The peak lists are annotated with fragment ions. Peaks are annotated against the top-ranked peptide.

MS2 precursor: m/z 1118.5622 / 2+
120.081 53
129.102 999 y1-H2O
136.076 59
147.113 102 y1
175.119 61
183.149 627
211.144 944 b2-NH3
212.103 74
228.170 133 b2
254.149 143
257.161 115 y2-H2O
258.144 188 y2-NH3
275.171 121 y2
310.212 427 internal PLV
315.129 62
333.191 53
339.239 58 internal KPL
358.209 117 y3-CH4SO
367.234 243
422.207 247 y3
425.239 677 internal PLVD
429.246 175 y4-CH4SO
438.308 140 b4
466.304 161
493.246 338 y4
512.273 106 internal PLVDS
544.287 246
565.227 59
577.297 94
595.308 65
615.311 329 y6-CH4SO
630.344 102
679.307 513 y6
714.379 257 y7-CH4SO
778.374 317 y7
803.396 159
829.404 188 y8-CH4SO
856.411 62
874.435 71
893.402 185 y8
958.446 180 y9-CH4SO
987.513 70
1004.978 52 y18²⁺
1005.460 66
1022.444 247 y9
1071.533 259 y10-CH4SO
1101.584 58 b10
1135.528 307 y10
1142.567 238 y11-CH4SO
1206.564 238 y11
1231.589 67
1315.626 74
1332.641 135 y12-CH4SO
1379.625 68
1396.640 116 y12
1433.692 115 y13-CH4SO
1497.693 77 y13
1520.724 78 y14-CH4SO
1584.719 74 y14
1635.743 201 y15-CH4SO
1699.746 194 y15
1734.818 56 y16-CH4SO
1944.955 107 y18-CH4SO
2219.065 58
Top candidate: VKPLVDSTW[Trp->Kynurenin]ALEDVGEAM[Oxidation]QK
Confidence: 90%
PTMs: oxidation to kynurenine on W9 and oxidation on M18; Elemental formula: C97H158N24O34S; Theoretical neutral mass: 2235.1093 Da; Share of listed intensity explained: 77%; Bonds covered: 16 of 19; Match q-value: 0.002; Stretches of unproven order: V1-K2, P3-L4, G15-E16

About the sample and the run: The study covers Spodoptera frugiperda and Trichoplusia ni. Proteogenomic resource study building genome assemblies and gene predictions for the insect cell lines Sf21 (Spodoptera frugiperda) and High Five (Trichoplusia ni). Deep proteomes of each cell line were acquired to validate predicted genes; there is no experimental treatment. Experimental condition: strain: Sf21; material: cells; extract: tryptic peptides, high pH reversed-phase prefractionated; method: MaxQuant Andromeda peak list, HCD FTMS. enzyme=trypsin. Processing: isotope clusters collapsed and converted to charge 1; other peaks left as measured.